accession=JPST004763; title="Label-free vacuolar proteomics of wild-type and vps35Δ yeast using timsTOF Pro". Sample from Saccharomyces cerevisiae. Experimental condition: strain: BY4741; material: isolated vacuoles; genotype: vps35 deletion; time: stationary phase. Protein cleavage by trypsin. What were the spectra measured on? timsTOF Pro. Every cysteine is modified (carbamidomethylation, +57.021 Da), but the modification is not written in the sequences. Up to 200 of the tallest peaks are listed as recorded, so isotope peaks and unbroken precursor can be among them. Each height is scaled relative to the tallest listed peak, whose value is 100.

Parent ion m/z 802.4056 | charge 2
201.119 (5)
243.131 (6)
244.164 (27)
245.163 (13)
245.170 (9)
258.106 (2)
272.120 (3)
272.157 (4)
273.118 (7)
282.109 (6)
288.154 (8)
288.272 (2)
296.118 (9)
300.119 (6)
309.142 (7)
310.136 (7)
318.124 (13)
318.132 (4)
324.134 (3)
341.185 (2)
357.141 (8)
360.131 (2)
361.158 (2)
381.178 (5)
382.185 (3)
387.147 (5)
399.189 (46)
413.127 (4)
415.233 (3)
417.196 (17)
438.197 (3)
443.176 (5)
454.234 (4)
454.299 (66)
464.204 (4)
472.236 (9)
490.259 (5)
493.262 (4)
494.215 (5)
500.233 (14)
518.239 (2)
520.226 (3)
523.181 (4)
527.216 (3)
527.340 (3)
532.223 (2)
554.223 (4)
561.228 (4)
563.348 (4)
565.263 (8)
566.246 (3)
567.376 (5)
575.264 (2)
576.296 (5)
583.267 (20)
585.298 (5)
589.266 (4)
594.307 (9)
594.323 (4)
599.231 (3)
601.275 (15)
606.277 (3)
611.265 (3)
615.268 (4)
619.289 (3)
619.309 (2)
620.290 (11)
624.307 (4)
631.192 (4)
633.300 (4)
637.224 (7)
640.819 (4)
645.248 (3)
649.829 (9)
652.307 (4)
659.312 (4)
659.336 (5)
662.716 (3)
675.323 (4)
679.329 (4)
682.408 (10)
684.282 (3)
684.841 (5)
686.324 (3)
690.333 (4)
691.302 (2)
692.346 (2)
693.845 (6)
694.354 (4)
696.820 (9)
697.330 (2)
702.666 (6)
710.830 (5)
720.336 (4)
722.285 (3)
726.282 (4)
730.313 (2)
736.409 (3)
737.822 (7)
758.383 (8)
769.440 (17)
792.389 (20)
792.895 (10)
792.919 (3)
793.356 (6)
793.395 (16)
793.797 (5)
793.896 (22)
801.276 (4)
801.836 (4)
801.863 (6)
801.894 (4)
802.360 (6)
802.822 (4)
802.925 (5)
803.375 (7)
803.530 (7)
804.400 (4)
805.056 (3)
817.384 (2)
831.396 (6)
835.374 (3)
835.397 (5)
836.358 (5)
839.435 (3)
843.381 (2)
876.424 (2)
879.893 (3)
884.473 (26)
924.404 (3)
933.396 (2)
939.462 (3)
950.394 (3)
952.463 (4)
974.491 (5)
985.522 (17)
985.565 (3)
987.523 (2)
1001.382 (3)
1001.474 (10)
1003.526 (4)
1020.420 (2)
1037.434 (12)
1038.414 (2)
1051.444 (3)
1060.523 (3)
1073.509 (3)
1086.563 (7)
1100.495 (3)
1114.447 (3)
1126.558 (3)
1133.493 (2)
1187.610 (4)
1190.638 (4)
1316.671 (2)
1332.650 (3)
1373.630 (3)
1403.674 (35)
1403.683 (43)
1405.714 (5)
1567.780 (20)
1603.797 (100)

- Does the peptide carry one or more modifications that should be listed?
  The answer is no.

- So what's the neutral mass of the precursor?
  It is 1602.797 Da, since (m/z − 1.00728) × 2 gives that value.

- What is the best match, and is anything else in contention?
  SISETTTDSDIPIPK
Assignment confidence: near certain
Lower-ranked matches: none in contention

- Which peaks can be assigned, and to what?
  201.119,b2
244.164,y2
288.154,b3
399.189,b4-H2O
417.196,b4
454.299,y4
493.262,y9 2+
500.233,b5-H2O
518.239,b5
567.376,y5
585.298,y11-H2O 2+
594.307,y11 2+
601.275,b6-H2O
619.289,b6
649.829,y12-H2O 2+
682.408,y6
692.346,a7
720.336,b7
769.440,y7
793.896,p-NH3 2+
835.374,b8
884.473,y8
985.522,y9
1037.434,b10
1086.563,y10
1187.610,y11
1316.671,y12
1403.683,y13
1603.797,p

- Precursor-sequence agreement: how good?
  With a calculated m/z of 802.4067, the error comes to -1.4 ppm.

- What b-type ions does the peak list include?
  b2, b3, b4, b5, b6, b7, b8 and b10.

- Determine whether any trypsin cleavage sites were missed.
  Missed cleavages: none.

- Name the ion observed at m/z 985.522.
  m/z 985.522 corresponds to y9, i.e. the last 9 residues (TDSDIPIPK), charge 1+.